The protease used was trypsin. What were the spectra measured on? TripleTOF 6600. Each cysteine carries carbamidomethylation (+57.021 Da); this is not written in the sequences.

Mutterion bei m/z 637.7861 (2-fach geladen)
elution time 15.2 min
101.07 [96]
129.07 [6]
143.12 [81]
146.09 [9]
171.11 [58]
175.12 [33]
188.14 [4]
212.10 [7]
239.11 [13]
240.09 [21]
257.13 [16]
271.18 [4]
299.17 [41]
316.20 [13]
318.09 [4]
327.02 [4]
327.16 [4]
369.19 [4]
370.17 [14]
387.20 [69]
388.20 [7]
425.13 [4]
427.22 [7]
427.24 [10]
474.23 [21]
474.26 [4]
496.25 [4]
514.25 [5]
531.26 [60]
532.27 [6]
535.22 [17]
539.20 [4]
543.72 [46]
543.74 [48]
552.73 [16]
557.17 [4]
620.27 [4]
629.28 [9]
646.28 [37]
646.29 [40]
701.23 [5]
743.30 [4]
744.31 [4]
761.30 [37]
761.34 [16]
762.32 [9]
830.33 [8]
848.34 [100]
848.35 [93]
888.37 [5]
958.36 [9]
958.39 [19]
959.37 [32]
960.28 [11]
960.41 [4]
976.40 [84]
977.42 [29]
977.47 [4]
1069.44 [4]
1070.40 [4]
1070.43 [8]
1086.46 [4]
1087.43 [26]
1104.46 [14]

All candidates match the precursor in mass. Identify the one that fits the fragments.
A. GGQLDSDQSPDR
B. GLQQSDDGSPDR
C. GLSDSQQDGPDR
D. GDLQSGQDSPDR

B - GLQQSDDGSPDR.

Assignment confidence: near certain
Matched peaks:
mz,ion
101.07,Imm-Q
143.12,a2
171.11,b2
175.12,y1
257.13,internal-QQ
271.18,a3
299.17,b3
369.19,y3-H2O
370.17,y3-NH3
387.20,y3
388.20,y3 M+1
427.24,b4
474.23,y4
496.25,b5-H2O
514.25,b5
531.26,y5
543.72,y10-H2O++
552.73,y10++
629.28,b6
646.28,y6
743.30,y7-H2O
744.31,b7
761.30,y7
762.32,y7 M+1
830.33,y8-H2O
848.34,y8
888.37,b9
958.39,y9-H2O
959.37,y9-NH3
976.40,y9
1086.46,y10-H2O
1087.43,y10-NH3
1104.46,y10